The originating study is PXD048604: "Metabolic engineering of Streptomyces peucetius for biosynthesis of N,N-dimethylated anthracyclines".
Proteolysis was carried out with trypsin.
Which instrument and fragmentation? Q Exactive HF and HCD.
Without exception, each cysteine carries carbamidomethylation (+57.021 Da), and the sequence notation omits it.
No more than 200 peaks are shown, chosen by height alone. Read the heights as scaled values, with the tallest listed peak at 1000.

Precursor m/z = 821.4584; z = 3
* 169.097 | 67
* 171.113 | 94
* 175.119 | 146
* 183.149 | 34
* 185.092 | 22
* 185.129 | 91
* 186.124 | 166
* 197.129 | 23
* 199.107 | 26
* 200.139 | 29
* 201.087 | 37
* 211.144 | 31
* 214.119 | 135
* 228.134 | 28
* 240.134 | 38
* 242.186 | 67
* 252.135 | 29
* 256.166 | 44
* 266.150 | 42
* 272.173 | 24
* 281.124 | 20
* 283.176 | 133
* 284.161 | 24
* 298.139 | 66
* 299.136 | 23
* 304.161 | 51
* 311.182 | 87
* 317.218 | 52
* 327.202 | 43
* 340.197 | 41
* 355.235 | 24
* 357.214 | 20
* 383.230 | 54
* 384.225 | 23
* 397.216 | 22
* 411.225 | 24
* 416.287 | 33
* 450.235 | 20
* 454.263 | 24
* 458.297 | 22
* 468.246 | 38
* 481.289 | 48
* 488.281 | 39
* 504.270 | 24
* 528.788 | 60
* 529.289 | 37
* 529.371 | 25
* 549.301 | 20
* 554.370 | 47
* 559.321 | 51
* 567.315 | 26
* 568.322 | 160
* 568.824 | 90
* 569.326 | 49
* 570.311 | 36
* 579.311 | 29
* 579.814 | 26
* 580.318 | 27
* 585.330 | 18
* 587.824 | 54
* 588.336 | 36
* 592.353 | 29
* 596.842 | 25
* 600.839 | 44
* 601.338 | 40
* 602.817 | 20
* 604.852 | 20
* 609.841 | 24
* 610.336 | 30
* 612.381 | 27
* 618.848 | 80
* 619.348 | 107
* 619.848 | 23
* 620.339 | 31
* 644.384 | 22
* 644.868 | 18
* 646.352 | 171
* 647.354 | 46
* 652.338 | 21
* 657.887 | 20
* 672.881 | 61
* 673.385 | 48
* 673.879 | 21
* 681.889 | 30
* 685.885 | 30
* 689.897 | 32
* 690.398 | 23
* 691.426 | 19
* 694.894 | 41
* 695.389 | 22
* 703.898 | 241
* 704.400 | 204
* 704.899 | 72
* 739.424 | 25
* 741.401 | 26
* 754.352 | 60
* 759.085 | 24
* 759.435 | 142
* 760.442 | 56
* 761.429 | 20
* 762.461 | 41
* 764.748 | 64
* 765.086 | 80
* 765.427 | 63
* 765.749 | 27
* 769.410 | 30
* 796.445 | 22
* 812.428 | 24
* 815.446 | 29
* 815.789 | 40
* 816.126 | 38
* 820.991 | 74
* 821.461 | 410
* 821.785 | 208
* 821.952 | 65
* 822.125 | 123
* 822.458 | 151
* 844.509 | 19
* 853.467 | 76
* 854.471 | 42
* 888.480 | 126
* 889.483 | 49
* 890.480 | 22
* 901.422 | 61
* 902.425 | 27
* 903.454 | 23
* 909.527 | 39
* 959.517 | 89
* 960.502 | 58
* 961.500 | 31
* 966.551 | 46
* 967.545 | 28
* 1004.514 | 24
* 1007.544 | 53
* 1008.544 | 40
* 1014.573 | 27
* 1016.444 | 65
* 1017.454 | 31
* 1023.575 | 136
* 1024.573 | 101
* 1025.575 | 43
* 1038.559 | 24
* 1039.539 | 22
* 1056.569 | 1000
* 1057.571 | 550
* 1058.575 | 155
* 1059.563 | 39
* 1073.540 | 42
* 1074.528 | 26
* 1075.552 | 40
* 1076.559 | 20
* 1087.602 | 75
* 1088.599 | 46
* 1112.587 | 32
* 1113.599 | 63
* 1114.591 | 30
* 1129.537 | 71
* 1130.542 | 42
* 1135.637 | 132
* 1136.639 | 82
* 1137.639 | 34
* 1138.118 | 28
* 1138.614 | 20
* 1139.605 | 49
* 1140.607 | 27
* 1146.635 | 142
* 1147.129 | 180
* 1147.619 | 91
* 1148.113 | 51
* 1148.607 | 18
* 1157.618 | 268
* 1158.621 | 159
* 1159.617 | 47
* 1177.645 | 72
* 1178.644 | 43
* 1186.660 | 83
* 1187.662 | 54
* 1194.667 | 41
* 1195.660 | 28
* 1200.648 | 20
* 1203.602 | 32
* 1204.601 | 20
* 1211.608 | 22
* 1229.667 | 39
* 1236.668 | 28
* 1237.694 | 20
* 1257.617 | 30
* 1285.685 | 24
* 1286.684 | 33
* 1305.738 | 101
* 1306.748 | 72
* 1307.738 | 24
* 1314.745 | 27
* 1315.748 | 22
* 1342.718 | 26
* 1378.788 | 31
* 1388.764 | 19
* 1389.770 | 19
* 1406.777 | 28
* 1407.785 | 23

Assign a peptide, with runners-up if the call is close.
AVPGRPLAFGGPGKTPAEISAALER
Confidence in the match: firm, 99%
Competing matches: none close

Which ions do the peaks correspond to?
175.119  y1
304.161  y2
488.281  y4
559.321  y5
646.352  y6
759.435  y7
888.480  y8
959.517  y9
1056.569  y10
528.788  y10^2
1157.618  y11
579.311  y11^2
1342.718  y13
1146.635  y23^2
764.748  y23^3
171.113  b2
481.289  b5
691.426  b7
762.461  b8
909.527  b9
966.551  b10
1023.575  b11
1177.645  b13
1305.738  b14
1406.777  b15
703.898  b15^2
1038.559  y10-18
1039.539  y10-17
1139.605  y11-18
570.311  y11-18^2
1138.118  y23-17^2
644.868  b14-17^2
1388.764  b15-18
694.894  b15-18^2
1378.788  a15
815.446  parent-18^3
821.461  parent^3
169.097  internal-PA
183.149  internal-PL-28
185.129  internal-LA
186.124  internal-GK
197.129  internal-VP
199.107  internal-TP
201.087  internal-AE
211.144  internal-PL
256.166  internal-AAL
283.176  internal-PGK
298.139  internal-PAE
311.182  internal-PGR
327.202  internal-KTP
340.197  internal-GPGK
384.225  internal-PGKT
411.225  internal-PAEI
592.353  internal-PGRPLA
529.289  y10^2 iso1
579.814  y11^2 iso1
580.318  y11^2 iso2
647.354  y6 iso1
695.389  b15-18^2 iso1
704.400  b15^2 iso1
704.899  b15^2 iso2
760.442  y7 iso1
765.086  y23^3 iso1
765.427  y23^3 iso2
889.483  y8 iso1
890.480  y8 iso2
1024.573  b11 iso1
1025.575  b11 iso2
1057.571  y10 iso1
1058.575  y10 iso2
1138.614  y23-17^2 iso1
1140.607  y11-18 iso1
1147.129  y23^2 iso1
1158.621  y11 iso1
1159.617  y11 iso2
1178.644  b13 iso1
1306.748  b14 iso1
1389.770  b15-18 iso1
1407.785  b15 iso1